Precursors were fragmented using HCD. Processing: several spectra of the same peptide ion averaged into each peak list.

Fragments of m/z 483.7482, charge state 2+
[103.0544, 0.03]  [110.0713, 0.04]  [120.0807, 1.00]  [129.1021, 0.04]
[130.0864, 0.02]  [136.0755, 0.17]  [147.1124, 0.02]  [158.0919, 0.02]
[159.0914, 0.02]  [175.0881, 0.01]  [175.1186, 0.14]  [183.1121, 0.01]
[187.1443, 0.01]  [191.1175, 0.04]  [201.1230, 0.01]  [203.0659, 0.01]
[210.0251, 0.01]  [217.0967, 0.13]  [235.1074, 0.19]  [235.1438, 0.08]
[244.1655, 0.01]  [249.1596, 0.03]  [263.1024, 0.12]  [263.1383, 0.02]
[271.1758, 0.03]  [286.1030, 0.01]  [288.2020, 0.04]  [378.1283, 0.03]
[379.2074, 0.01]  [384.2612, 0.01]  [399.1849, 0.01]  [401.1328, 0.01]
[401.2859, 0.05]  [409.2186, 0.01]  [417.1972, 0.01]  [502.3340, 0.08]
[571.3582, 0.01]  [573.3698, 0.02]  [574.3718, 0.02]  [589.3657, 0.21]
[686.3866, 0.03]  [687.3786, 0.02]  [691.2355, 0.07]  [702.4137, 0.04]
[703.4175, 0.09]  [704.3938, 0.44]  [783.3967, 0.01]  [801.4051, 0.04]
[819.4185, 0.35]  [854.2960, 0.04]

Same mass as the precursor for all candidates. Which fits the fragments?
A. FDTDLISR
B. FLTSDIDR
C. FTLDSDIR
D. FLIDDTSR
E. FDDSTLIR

E fits best. A count of matched b and y ions gives 4 for A, 2 for B, 3 for C, 2 for D and 9 for E.

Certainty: almost certain
Assigned peaks: y1 at 175.1186 | y2 at 288.2020 | y3 at 401.2859 | y4 at 502.3340 | y5 at 589.3657 | y6 at 704.3938 | y7 at 819.4185 | b2 at 263.1024 | b3 at 378.1283 | y1-NH3 at 158.0919 | y2-NH3 at 271.1758 | y3-NH3 at 384.2612 | y5-H2O at 571.3582 | y6-H2O at 686.3866 | y7-H2O at 801.4051 | a2 at 235.1074 | internal-DS at 203.0659 | internal-DSTL at 417.1972 | immonium F at 120.0807 | y6-H2O iso1 at 687.3786